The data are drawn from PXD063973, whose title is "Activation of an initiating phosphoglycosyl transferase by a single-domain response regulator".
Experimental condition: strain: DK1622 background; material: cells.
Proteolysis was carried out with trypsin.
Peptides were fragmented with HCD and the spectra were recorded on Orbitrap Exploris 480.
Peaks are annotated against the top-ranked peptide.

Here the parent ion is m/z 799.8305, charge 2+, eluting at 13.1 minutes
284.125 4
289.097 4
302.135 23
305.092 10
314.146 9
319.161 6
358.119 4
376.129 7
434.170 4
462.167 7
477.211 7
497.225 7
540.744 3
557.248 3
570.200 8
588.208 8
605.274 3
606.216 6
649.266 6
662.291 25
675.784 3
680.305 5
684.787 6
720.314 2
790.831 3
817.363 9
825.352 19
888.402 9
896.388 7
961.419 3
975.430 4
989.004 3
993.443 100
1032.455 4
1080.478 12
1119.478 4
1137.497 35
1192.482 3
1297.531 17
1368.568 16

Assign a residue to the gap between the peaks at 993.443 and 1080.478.
Between the peaks lies a gap of 87.035, matching serine (S), for which the residue mass is 87.032.

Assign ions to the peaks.
993.443,y9+
1137.497,y11+
662.291,y6+
302.135,b3+
825.352,y7+
1297.531,y12+
1368.568,y13+
1080.478,y10+
305.092,internal C[+57.0215]GS
314.146,y3+
588.208,b6-H2O+
896.388,y8+
462.167,b4+
376.129,internal AC[+57.0215]GS
497.225,y9++
477.211,y4+
649.266,y12++
606.216,b6+
684.787,y13++
680.305,internal PAYGQY
975.430,y9-H2O+
289.097,internal AC[+57.0215]G
1119.478,y11-H2O+
284.125,b3-H2O+
434.170,a4+
675.784,y13-H2O++
540.744,y10++
790.831,p-H2O++
605.274,y5+

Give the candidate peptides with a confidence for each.
* TEAC[+57.0215]GSPAYGQYHAS (firm, 99%)

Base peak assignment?
Ion y9+ is the peak at m/z 993.443: the last 9 residues (PAYGQYHAS), charge 1+.

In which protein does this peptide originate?
RNA polymerase sigma-70 factor, ECF subfamily (MXAN_6058, Q1CZI0), residues 267 to 281.

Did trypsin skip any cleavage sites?
No, none.

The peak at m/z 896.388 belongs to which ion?
The signal at m/z 896.388 corresponds to y8+, namely the last 8 residues (AYGQYHAS), charge 1+.